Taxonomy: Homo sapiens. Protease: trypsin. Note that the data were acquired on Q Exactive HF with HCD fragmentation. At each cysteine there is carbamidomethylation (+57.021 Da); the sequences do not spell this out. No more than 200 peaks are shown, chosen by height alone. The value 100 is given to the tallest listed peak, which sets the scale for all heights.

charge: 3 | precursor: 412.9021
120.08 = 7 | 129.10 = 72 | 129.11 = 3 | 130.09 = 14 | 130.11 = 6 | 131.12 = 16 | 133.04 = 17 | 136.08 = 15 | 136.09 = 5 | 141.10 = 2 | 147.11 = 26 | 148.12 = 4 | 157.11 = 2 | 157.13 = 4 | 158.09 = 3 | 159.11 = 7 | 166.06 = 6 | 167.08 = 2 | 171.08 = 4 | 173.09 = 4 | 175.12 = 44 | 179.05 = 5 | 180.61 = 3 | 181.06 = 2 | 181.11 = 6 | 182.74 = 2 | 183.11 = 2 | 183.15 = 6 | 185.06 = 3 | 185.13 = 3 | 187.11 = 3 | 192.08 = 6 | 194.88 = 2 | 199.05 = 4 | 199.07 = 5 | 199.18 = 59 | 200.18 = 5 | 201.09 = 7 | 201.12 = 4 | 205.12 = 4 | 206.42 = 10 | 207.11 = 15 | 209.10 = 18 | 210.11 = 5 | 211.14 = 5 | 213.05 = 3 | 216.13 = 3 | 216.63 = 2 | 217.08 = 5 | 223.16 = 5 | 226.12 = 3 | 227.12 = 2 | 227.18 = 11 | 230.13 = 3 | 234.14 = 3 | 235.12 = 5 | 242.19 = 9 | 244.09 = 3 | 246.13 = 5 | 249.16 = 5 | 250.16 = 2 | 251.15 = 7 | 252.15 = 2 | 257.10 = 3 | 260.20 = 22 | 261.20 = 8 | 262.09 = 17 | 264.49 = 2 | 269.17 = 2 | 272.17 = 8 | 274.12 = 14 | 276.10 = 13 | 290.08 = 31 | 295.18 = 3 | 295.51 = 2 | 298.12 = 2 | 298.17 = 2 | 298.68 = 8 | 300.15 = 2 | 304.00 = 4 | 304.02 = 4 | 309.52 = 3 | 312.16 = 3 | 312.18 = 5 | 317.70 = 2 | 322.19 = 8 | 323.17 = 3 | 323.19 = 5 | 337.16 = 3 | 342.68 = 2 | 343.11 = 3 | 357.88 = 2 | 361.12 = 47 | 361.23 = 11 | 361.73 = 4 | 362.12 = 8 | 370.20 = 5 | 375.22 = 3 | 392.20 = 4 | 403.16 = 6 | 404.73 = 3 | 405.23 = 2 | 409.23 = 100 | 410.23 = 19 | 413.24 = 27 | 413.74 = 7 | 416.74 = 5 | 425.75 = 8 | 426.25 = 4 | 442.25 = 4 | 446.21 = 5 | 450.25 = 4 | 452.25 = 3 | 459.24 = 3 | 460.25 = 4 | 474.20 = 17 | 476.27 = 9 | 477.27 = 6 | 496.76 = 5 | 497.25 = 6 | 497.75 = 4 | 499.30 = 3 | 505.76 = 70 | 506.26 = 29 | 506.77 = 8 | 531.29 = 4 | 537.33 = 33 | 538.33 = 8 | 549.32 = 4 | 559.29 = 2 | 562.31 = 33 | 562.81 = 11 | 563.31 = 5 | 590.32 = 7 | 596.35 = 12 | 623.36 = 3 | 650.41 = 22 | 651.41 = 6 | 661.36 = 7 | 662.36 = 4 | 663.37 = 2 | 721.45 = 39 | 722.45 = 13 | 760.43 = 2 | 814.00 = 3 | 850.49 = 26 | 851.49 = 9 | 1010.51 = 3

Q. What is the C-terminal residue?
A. Arginine, i.e. R.

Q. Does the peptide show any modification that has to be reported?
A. None to report.

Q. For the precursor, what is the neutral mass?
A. 1235.684 Da; that is (m/z − 1.00728) times 3.

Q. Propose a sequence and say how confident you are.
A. LLCEALKPHR, probability 99%

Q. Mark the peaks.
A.
- 175.12: y1 +R
- 312.18: y2 +H
- 409.23: y3 +P
- 205.12: y3++
- 537.33: y4 +K
- 269.17: y4++
- 650.41: y5 +L
- 721.45: y6 +A
- 361.23: y6++
- 850.49: y7 +E
- 425.75: y7++
- 1010.51: y8 +C
- 505.76: y8++
- 562.31: y9++ +L
- 227.18: b2 +LL
- 157.11: y1-H2O
- 158.09: y1-NH3
- 392.20: y3-NH3
- 416.74: y7-H2O++
- 496.76: y8-H2O++
- 497.25: y8-NH3++
- 199.18: a2
- 157.13: internal-AL-CO
- 173.09: internal-EA-CO
- 185.13: internal-AL
- 201.09: internal-EA
- 235.12: internal-PH
- 242.19: internal-LK
- 246.13: internal-LC-CO
- 262.09: internal-CE-CO
- 274.12: internal-LC
- 290.08: internal-CE
- 343.11: internal-CEA-H2O
- 361.12: internal-CEA
- 403.16: internal-LCE
- 474.20: internal-LCEA
- 133.04: imm(C(cam))
- 200.18: a2 isotope
- 361.73: y6++ isotope
- 362.12: internal-CEA isotope
- 410.23: y3 isotope
- 426.25: y7++ isotope
- 497.75: y8-NH3++ isotope
- 506.26: y8++ isotope
- 506.77: y8++ 2nd isotope
- 538.33: y4 isotope
- 562.81: y9++ isotope
- 563.31: y9++ 2nd isotope
- 651.41: y5 isotope
- 722.45: y6 isotope
- 851.49: y7 isotope
Likely interfering peptide: AHLHANKPLSVTDLK, 4+, precursor 411.74. Ions: y1 147.11, b2 209.10, y2 260.20, b3 322.19, y3 375.22, b4 459.24, y4 476.27